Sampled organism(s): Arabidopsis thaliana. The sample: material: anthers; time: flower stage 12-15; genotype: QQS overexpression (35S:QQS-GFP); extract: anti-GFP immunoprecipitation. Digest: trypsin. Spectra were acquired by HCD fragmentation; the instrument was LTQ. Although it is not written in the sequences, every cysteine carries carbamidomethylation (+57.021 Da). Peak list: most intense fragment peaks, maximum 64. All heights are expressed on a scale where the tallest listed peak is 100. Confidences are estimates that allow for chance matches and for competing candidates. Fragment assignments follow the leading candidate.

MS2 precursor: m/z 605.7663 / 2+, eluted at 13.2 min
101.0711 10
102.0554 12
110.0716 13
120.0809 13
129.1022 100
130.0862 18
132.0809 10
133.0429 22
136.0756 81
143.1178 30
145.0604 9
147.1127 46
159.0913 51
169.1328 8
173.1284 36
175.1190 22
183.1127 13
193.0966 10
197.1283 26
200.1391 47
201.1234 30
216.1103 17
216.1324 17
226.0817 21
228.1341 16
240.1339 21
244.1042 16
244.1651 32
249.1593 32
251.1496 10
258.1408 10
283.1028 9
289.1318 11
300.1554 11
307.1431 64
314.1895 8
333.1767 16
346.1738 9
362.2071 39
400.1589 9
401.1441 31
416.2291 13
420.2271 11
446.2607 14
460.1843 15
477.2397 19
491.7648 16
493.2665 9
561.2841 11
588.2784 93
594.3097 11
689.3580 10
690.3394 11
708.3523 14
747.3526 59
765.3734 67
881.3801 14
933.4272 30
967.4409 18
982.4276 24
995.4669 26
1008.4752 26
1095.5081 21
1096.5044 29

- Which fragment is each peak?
  * 147.1127 = y1
* 333.1767 = y3
* 446.2607 = y4
* 561.2841 = y5
* 747.3526 = y7
* 967.4409 = y9
* 129.1022 = y1-H2O
* 130.0862 = y1-NH3
* 226.0817 = b2-H2O
* 283.1028 = b3-H2O
* 102.0554 = a1
* 300.1554 = internal-LGE
* 136.0756 = Y immonium

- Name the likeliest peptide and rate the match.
  #1 ENGYGEDLGEK: 99%

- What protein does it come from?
  Beta-D-glucopyranosyl abscisate beta-glucosidase (BGLU18, Q9SE50), residues 422 to 432 (shared; other genes: 2).

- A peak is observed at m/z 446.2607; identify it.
  The ion y4 accounts for m/z 446.2607: the last 4 residues (LGEK), charge 1+.

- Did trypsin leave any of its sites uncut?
  It has none.

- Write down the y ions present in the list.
  y1, y3, y4, y5, y7 and y9.